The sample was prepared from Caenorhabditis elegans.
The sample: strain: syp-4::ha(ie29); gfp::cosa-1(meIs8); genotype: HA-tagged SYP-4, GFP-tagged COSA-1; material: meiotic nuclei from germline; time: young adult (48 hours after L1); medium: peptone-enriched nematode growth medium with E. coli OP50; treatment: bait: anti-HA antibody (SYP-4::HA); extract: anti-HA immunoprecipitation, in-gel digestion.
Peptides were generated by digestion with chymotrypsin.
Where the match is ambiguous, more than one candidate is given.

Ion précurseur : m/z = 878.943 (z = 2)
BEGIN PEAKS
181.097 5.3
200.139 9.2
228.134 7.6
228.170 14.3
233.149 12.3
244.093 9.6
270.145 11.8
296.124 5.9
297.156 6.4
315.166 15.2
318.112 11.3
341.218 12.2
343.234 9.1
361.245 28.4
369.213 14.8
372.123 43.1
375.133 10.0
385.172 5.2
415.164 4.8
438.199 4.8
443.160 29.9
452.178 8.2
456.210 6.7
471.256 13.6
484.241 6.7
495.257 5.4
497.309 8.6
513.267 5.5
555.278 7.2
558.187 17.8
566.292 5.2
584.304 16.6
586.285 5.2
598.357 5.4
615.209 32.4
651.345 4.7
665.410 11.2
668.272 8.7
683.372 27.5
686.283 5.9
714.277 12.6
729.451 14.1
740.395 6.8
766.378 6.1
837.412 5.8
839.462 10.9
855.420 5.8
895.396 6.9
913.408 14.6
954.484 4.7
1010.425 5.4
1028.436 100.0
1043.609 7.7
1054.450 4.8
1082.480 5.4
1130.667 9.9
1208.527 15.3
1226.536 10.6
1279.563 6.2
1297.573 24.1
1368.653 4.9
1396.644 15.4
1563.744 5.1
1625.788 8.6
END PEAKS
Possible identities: {"[-17.0265]-QEMADGVKADPTAVKTL": "99%"}
Chemical formula: C75H125N19O27S; Calculated mass: 1755.8713 Da; Share of listed intensity explained: 69%; Bonds covered: 12 of 16; Source protein: SCP2 domain-containing protein (dhs-28, Q21481)
Annotated peaks:
233.15	y2
361.25	y3
729.45	y7
1043.61	y10
372.12	b3
443.16	b4
558.19	b5
615.21	b6
714.28	b7
913.41	b9
1028.44	b10
1226.54	b12
1297.57	b13
1396.64	b14
1625.79	b16
343.23	y3-H2O
895.40	b9-H2O
1010.43	b10-H2O
1208.53	b12-H2O
1279.56	b13-H2O
415.16	a4
686.28	a7
1368.65	a14
200.14	int. KA
228.17	int. VK
244.09	int. ADG
270.15	int. PTA
315.17	int. KAD
318.11	int. MAD
369.21	int. PTAV
375.13	int. MADG
385.17	int. ADPT
497.31	int. PTAVK
598.36	int. PTAVKT